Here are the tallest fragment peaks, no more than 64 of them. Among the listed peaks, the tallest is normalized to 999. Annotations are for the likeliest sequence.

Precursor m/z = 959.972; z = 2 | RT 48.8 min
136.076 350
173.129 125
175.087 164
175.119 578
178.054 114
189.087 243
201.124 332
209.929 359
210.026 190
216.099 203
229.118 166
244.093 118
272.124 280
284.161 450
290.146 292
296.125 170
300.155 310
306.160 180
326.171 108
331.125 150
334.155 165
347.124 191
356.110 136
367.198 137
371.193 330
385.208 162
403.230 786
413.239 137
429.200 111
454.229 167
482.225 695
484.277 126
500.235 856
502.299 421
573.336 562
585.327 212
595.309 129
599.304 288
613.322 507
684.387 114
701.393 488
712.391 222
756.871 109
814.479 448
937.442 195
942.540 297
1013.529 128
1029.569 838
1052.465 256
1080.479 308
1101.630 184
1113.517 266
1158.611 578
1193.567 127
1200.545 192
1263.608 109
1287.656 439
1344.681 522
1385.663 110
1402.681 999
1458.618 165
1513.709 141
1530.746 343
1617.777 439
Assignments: 1402.68 is y12, 500.24 is b5-NH3, 1029.57 is y9, 403.23 is y3, 175.12 is y1, 1158.61 is y10, 573.34 is y5, 701.39 is y6, 284.16 is b3-H2O, 814.48 is y7, 1617.78 is y14, 1287.66 is y11, 502.30 is y4, 1530.75 is y13, 201.12 is internal SL, 371.19 is b4-H2O, 942.54 is y8, 290.15 is y2, 189.09 is b2, 216.10 is internal SQ, 1200.55 is b11-H2O, 229.12 is internal LD, 331.13 is internal SQD, 1513.71 is y13-NH3, 173.13 is internal SL-CO, 244.09 is internal QD, 1385.66 is y12-NH3, 756.87 is y13-H2O++
Shortlist:
1. TSLSQDEESQLQAVLDR	0.99
Molecular formula: C78H131N23O33
Calculated mass: 1917.9280 Da
Explained intensity: 58%
From protein: Sll1106 protein (sll1106, P74720)
Order not shown by the fragments: T1-S2

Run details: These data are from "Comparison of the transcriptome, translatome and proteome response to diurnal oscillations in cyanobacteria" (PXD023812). organism=Synechocystis sp. PCC 6803 substr. GT-I. Sample details: strain: PCC 6803 substrain GT-I; material: cells; medium: BG-11; setting: turbidostat photobioreactor, artificial day-night light regime, 7% CO2. Digest: trypsin. Mass spectrometer: Q Exactive HF. Fragmentation method: HCD.